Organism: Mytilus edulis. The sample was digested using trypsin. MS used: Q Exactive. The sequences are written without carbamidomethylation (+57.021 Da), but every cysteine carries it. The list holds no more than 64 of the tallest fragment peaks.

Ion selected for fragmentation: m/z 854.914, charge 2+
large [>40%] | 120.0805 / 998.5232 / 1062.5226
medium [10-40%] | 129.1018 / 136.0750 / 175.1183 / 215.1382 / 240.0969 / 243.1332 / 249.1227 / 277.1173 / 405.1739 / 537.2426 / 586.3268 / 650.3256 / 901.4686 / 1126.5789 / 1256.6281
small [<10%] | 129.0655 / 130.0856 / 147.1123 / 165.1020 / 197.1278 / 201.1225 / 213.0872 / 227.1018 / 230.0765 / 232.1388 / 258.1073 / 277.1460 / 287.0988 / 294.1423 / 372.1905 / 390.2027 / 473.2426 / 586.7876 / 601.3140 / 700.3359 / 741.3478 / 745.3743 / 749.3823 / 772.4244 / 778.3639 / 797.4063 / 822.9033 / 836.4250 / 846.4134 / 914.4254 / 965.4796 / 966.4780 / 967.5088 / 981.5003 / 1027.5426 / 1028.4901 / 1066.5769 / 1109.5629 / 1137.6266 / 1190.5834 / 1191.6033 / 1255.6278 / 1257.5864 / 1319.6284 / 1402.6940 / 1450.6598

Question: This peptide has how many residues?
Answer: 14 residues long.

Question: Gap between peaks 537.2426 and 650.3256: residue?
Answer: The residue matching the gap of 113.0830 is leucine or isoleucine (L/I), residue mass 113.0841.

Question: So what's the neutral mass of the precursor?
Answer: Take the m/z, subtract 1.00728, multiply what remains by 2, and you get 1707.813 Da.

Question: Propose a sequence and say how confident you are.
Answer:
1. EIFEQPESVINTM[+15.9949]R (prob. 0.99)

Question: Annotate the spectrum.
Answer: 175.12 is y1; 537.24 is y4; 650.33 is y5; 836.43 is y7; 965.48 is y8; 1062.52 is y9; 1190.58 is y10; 1319.63 is y11; 243.13 is b2; 390.20 is b3; 473.24 is y4-64; 586.33 is y5-64; 772.42 is y7-64; 901.47 is y8-64; 998.52 is y9-64; 1126.58 is y10-64; 586.79 is y10-18(2+); 1255.63 is y11-64; 1402.69 is y12-64; 372.19 is b3-18; 215.14 is a2; 846.41 is precursor-17(2+); 405.17 is FEQ internal; 120.08 is imm. F; 966.48 is y8 13C

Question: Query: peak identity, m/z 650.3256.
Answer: Assignment for m/z 650.3256: y5, i.e. the last 5 residues (INTMR), charge 1+.